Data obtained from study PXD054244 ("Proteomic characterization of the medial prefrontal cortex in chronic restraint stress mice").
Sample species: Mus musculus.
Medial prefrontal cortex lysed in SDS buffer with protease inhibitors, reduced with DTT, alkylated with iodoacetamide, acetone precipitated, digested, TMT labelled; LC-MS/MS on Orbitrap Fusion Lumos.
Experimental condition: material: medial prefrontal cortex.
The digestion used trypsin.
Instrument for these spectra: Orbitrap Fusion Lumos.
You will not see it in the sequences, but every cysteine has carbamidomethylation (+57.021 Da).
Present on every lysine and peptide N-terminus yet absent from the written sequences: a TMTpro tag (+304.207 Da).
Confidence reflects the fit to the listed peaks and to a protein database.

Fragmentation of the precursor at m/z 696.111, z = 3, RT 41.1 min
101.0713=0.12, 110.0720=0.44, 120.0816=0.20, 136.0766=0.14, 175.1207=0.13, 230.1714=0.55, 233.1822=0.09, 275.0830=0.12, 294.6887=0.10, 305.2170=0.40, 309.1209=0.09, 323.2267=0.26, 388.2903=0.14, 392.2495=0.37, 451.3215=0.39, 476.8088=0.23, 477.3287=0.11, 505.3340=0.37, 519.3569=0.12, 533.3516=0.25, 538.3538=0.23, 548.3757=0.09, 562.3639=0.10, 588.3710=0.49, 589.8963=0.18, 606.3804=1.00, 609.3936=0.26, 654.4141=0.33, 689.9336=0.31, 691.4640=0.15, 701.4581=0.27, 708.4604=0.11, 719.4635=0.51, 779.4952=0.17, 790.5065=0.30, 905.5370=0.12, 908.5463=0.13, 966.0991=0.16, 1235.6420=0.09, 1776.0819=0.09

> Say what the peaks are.
y(1) +K: 451.3215
y(2) +S: 538.3538
y(3) +A: 609.3936
y(4) +V: 708.4604
y(5) +A: 779.4952
y(6) +E: 908.5463
b(3)(2+) +KQS: 476.8088
b(4)(2+) +L: 533.3516
b(5)(2+) +L: 589.8963
b(6)(2+) +E: 654.4141
b(7)(2+) +A: 689.9336
imm(Q): 101.0713
cleaved tag: 305.2170

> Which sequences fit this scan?
KQSLLEAVASK
Match confidence: 99%

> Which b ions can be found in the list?
b3, b4, b5, b6 and b7.

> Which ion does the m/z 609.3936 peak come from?
m/z 609.3936 is identified as y(3), representing the last 3 residues (ASK), charge 1+.

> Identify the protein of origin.
Trafficking protein particle complex subunit 12 (Trappc12, Q8K2L8), residues 774 to 784.